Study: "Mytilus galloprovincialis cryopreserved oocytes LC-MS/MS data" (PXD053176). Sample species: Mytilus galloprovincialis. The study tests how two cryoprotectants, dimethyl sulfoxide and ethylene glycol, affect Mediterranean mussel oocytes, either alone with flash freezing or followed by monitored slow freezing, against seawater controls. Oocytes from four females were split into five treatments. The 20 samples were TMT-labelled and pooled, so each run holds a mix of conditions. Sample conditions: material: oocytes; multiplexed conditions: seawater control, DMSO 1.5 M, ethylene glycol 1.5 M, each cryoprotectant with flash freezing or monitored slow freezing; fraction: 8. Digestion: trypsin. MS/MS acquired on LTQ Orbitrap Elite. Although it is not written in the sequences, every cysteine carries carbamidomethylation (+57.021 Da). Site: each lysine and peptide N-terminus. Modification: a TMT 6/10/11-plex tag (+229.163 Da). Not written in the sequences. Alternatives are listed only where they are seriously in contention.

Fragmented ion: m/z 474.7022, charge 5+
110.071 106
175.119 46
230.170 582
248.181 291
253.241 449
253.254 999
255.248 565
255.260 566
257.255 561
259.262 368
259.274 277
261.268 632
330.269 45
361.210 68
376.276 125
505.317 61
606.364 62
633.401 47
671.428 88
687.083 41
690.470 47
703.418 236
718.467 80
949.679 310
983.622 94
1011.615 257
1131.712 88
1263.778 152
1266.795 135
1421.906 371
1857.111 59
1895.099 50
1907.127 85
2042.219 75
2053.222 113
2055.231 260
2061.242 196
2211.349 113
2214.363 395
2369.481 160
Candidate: MKPGRPLAKPTEK (highly likely)
Mass error: -2.3 ppm | Share of listed intensity explained: 20% | Bond coverage: 8 of 12 | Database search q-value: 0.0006 | Protein: SWI/SNF-related matrix-associated actin-dependent regulator of chromatin subfamily A member 5 (MGAL_10B068114, A0A8B6BIV9) | Species: Mytilus galloprovincialis | Order not fixed by the main ion series: P3-R5, P6-L7, A8-K9
Marked peaks: 230.170 -> cleaved tag | 1011.615 -> b5-NH3+ | 703.418 -> y4+ | 2369.481 -> precursor+ | 376.276 -> y1+ | 1131.712 -> y6+ | 671.428 -> y8++ | 718.467 -> b2+ | 361.210 -> b1+ | 606.364 -> y3+ | 505.317 -> y2+ | 690.470 -> a2+